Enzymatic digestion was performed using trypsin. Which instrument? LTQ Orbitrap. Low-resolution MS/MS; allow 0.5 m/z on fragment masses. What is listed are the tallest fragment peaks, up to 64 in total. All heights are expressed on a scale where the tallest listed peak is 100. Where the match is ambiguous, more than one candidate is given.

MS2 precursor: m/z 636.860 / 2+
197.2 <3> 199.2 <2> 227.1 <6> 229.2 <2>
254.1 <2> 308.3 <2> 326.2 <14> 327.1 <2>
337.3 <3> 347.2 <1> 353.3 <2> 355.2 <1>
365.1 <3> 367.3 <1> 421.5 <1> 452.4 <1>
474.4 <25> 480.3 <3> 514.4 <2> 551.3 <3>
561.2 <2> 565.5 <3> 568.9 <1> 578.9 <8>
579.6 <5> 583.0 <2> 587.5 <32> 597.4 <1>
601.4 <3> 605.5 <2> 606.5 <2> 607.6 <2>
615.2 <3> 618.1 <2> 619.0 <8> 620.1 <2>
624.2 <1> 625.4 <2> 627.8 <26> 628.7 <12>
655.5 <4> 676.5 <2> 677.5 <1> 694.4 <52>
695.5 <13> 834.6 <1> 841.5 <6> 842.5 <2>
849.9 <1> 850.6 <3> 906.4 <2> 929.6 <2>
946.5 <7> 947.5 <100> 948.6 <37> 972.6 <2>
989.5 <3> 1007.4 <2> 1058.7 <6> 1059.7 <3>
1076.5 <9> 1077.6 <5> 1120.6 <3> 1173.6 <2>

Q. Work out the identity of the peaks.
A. 694.4: y6 | 850.6: y8 +GV | 947.5: y9 +P | 474.4: y9^2+ | 1076.5: y10 +E | 587.5: y11^2+ +P | 197.2: b2 +VP | 326.2: b3 +E | 480.3: b5 +PG | 906.4: b9 | 1007.4: b10 +T | 1120.6: b11 +I | 929.6: y9-18 | 1058.7: y10-18 | 989.5: b10-18 | 551.3: a6 | 627.8: precursor-18^2+ | 695.5: y6 M+1 | 948.6: y9 M+1 | 1077.6: y10 M+1

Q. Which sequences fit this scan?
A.
1. VPEPGVPTETIK(+6.02) - 99%

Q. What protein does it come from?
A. Cyclin-dependent kinase 6 (Cdk6, Q64261), residues 112 to 123.

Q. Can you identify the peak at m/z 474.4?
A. The peak at m/z 474.4 is assigned to y9^2+, which represents the last 9 residues (PGVPTETIK), charge 2+.

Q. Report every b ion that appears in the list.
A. b2, b3, b5, b9, b10 and b11.

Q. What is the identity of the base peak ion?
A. mz=947.5; ion=y9; description=the last 9 residues (PGVPTETIK), charge 1+